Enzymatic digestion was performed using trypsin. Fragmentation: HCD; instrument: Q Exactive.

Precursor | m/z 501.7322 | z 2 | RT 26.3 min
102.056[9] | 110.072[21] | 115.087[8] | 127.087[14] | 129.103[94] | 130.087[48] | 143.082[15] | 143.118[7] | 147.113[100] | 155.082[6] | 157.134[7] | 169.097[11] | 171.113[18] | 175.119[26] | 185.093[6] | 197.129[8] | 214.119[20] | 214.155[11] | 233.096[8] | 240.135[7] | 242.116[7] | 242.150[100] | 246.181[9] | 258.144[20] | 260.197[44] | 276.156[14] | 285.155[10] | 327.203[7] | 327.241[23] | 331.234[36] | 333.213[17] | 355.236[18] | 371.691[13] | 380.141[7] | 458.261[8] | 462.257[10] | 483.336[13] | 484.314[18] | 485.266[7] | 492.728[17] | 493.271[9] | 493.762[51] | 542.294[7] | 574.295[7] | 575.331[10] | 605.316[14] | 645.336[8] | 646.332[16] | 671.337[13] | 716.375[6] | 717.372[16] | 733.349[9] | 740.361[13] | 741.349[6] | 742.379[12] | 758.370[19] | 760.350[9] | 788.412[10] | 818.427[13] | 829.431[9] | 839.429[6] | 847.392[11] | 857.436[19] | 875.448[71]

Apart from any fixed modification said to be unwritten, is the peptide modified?
No, nothing to report.

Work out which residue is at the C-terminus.
It is lysine (K).

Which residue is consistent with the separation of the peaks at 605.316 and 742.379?
The interval measures 137.063 and matches histidine (H), residue mass 137.059.

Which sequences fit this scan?
EMHSLEEK, probability 0.98

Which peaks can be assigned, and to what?
147.113	y1
129.103	y1-H2O
130.087	y1-NH3
110.072	Imm-H
258.144	y2-H2O
492.728	prec-H2O 2+
276.156	y2
605.316	y5
371.691	y6 2+
742.379	y6
102.056	a1
233.096	a2
380.141	b3-H2O
Likely also present: KGNELESVK, charge 2, m/z 502.28; its peaks: y2 246.181, y3 333.213, y4 462.257, b5 542.294, b6 671.337, b7 758.370, y7 818.427, b8 857.436, y8 875.448